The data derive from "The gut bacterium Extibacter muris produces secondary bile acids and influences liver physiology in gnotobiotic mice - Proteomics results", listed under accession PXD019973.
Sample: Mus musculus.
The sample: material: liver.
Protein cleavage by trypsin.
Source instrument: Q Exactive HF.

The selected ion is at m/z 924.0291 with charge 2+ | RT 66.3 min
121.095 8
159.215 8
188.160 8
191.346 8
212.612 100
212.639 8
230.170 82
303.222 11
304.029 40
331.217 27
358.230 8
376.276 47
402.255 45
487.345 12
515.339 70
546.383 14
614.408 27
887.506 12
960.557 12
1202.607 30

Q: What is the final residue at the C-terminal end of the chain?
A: Lysine, written K.

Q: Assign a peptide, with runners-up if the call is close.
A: (tmt)-TALVSADGEEVAVK(tmt)
ID confidence: firm
Next best: -

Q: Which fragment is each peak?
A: cleaved tag (230.170), a1 (303.222), b1 (331.217), y1 (376.276), b2 (402.255), a3 (487.345), b3 (515.339), y3 (546.383), b4 (614.408), b7 (887.506), y7 (960.557), b10 (1202.607)